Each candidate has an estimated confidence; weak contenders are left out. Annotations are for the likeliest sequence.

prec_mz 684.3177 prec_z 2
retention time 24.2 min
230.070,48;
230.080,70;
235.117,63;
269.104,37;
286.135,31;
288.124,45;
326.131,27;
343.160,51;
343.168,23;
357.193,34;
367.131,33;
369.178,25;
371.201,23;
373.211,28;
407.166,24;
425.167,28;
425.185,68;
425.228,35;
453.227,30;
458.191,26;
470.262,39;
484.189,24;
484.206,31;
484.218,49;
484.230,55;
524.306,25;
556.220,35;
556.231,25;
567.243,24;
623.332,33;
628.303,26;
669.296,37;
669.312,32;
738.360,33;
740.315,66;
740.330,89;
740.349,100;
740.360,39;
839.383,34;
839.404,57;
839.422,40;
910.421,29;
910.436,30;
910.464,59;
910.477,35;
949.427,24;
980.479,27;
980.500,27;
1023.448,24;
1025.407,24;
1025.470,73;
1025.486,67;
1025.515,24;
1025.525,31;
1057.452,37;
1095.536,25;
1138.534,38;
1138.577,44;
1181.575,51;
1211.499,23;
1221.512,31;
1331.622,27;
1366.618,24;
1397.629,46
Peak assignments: b2 at 230.080, y3 at 288.124, b3-NH3 at 326.131, b3 at 343.160, y4-H2O at 407.166, y4 at 425.185, int. ALMH at 453.227, b4 at 458.191, y5 at 556.220, b6 at 628.303, y6 at 669.296, y7 at 740.349, y8 at 839.404, y9 at 910.436, y10 at 1025.470, y11 at 1138.577
What it could be:
  NDLDAVALMHPDG (firm)
Modifications: none | Monoisotopic mass: 1366.6187 Da | Explained intensity: 30% | Backbone bonds with an ion: 9 of 12 | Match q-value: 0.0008 | Protein: Lysosomal acid glucosylceramidase (GBA1, P04062) | Location: 481-493 | Species: Homo sapiens | Order not fixed by the main ion series: N1-D2, P11-G13

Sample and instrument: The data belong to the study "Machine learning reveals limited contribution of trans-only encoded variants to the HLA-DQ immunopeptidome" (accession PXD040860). organism=Homo sapiens. The peptides were not produced by a protease digestion step. Acquisition was done on TripleTOF 5600.